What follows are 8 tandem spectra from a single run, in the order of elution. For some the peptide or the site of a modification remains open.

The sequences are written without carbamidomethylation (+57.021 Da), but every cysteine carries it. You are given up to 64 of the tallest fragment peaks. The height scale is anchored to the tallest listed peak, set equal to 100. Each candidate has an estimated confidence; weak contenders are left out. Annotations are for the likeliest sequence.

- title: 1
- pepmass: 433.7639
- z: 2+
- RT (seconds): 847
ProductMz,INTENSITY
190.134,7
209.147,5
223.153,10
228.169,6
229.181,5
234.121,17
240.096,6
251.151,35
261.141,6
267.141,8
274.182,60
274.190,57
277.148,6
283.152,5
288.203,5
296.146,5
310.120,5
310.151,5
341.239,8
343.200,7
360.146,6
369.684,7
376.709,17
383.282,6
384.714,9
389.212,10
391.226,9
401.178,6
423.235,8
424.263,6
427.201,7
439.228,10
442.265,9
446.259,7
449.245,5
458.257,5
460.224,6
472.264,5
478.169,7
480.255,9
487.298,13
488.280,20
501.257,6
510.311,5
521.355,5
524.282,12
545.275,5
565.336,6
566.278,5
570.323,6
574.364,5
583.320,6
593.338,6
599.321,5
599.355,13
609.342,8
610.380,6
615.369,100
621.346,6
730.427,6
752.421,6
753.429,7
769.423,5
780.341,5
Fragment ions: y(2) at 274.190 | y(3) at 389.212 | y(4) at 488.280 | y(6) at 753.429 | b(2) at 251.151 | b(5) at 593.338 | y(5)-NH3 at 599.355 | a(2) at 223.153 | internal-KVDV at 442.265 | internal-HKVD at 480.255
Likeliest peptide: LHKVDVR (confidence 0.98)

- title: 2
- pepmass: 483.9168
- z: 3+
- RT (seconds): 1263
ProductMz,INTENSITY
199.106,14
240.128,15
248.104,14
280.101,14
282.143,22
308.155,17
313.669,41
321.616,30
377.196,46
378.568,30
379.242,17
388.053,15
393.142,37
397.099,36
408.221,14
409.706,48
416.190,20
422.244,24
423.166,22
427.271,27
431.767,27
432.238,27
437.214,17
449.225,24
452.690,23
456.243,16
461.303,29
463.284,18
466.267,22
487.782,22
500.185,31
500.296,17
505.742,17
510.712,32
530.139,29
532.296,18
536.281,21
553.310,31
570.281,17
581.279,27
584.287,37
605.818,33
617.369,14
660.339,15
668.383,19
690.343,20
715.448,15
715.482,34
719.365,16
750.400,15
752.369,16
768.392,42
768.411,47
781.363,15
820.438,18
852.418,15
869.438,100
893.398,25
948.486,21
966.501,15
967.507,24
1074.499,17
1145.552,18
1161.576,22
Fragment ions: y(4) at 553.310 | y(6) at 768.392 | y(7) at 869.438 | y(8) at 966.501 | y(4)-NH3 at 536.281 | y(6)-H2O at 750.400 | y(7)-NH3 at 852.418 | y(8)-H2O at 948.486 | b(3)-NH3 at 282.143
Likeliest peptide: NALANPTTNSYKR (confidence 0.60); another sequence or form (confidence 0.40)

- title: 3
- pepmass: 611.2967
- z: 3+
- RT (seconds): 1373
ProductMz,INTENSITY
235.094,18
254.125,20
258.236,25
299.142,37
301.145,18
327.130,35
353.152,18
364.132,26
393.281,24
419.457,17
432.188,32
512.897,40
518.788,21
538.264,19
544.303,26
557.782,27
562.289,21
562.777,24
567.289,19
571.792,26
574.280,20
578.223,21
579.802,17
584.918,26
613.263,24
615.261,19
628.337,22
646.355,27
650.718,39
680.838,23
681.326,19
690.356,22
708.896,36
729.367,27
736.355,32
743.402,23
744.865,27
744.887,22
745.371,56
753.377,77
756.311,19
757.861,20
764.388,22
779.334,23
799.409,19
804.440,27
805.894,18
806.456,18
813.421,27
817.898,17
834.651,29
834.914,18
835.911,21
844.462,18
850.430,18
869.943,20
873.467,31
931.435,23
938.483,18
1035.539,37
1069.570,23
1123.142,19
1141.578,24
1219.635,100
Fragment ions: y(2) at 235.094 | y(5) at 574.280 | y(8) at 938.483 | y(9) at 1035.539 | y(11) at 1219.635 | y(14)++ at 753.377 | y(15)++ at 834.914 | b(2) at 327.130 | b(5) at 613.263 | b(14)++ at 799.409 | y(13)-NH3++ at 680.838 | y(14)-NH3++ at 744.865 | b(7)-H2O at 779.334 | a(2) at 299.142
Likeliest peptide: YYQGTPSPVKHPELTD (confidence 0.70); another sequence or form (confidence 0.30)

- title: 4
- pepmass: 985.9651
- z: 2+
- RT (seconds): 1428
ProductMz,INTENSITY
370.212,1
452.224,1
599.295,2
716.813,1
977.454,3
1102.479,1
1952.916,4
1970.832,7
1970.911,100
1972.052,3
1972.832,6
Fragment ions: y(3) at 370.212 | b(4) at 452.224 | b(5) at 599.295 | b(10) at 1102.479 | parent-NH3++ at 977.454 | parent at 1970.911
Likeliest peptide: HSQVFSTAEDNQSAVTIH (confidence 0.60); another sequence or form (confidence 0.40)

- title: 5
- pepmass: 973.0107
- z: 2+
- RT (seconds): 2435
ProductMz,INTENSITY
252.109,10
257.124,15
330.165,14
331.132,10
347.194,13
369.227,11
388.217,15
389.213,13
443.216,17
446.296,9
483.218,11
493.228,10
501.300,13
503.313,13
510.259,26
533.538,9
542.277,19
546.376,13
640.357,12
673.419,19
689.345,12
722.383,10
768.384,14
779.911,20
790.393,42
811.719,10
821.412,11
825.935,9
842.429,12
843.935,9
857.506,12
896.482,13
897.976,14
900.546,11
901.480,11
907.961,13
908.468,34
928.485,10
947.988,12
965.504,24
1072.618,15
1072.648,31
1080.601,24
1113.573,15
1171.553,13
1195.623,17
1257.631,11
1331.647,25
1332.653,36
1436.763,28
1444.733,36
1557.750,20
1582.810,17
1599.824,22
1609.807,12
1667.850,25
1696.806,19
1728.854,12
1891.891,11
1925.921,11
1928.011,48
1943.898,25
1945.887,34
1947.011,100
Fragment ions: y(3) at 388.217 | y(4) at 501.300 | b(4) at 443.216 | b(5) at 542.277 | b(12) at 1331.647 | b(13) at 1444.733 | y(2)-H2O at 257.124 | y(16)-H2O++ at 928.485 | b(12) M+1 at 1332.653
Likeliest peptide: AEEIVASNPEKYLLLQQ (confidence 0.45); another sequence or form (confidence 0.55)

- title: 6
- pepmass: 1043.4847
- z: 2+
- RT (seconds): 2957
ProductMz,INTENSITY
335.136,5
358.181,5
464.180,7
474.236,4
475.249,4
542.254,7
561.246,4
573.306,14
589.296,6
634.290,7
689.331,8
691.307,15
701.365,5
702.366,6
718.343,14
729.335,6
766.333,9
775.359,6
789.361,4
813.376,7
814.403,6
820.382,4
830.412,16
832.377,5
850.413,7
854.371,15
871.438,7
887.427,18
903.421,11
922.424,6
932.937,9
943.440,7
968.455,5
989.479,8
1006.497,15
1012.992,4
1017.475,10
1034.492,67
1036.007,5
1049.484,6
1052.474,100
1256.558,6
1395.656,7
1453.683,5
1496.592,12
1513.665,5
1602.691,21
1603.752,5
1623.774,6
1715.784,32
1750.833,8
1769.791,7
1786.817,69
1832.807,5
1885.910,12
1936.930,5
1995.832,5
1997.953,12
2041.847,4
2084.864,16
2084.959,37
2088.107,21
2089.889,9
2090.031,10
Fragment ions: y(4) at 335.136 | y(5) at 464.180 | y(7) at 634.290 | y(8) at 691.307 | y(9) at 854.371 | y(11) at 1052.474 | y(13) at 1256.558 | y(15) at 1513.665 | b(4) at 474.236 | b(5) at 573.306 | b(6) at 701.365 | b(7) at 830.412 | b(8) at 887.427 | b(9) at 1034.492 | b(12) at 1395.656 | b(19) at 1936.930 | b(7)-NH3 at 813.376 | b(9)-NH3 at 1017.475 | a(9) at 1006.497 | internal-PTYGGL at 589.296
Likeliest peptide: TLCVVQEGFPTYGGLEGGAM (confidence 0.99)

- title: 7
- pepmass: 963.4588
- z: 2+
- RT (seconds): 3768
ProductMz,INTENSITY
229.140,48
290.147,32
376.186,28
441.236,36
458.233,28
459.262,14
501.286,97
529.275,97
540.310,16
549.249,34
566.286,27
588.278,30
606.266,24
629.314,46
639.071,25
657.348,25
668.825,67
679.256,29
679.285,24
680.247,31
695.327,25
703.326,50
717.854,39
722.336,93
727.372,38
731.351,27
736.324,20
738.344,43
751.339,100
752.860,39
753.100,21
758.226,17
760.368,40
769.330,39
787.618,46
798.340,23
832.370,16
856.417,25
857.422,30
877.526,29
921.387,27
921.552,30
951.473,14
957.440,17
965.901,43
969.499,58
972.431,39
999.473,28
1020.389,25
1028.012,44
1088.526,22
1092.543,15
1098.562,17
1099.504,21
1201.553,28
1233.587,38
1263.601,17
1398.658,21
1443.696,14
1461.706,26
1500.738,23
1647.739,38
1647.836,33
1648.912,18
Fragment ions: y(5) at 566.286 | y(6) at 695.327 | b(6) at 529.275 | b(8) at 727.372 | b(9) at 856.417 | b(10) at 969.499 | b(14) at 1461.706 | b(16) at 1647.739 | b(11)-H2O at 1098.562 | b(14)-H2O at 1443.696
Likeliest peptide: VGAGPFPTELFDETGEFL (confidence 0.90)

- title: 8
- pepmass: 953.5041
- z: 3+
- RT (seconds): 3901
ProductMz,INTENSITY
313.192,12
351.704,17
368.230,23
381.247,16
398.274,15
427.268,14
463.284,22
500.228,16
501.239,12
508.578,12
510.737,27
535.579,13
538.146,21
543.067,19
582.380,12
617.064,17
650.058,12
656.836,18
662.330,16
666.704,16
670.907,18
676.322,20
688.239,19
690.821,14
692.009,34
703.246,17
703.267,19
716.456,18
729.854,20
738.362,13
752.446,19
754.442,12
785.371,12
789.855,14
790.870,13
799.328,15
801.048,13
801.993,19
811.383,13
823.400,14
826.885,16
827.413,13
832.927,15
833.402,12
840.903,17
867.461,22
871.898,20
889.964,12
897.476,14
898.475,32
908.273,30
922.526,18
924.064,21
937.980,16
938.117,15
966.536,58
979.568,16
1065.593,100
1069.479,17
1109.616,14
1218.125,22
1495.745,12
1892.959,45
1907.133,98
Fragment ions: y(3) at 368.230 | y(8) at 867.461 | y(9) at 966.536 | y(10) at 1065.593 | b(4) at 313.192 | b(19) at 1892.959
Likeliest peptide: AAGLLPLGVEGENSADWIVVDLGDVIVH (confidence 0.60); another sequence or form (confidence 0.40)

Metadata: The study covers Saccharomyces cerevisiae and Escherichia coli str. K-12 substr. W3110. The study develops a workflow to enrich newly synthesised proteins labelled by BONCAT (azidohomoalanine) using click chemistry and streptavidin affinity capture for metaproteomics. It was tested on a mixture of AHA-labelled E. coli shifted from glucose to lactose and unlabelled yeast. It was then applied to a laboratory biogas reactor community shifted from glucose to ethanol. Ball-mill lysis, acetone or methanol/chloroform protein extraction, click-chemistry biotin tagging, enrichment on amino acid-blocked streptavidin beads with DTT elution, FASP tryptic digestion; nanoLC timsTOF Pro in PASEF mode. Conditions of this sample: extract: newly synthesised protein eluate (amino acid-blocked streptavidin beads). Protease used: trypsin. Instrument = Bruker Daltonics timsTOF series.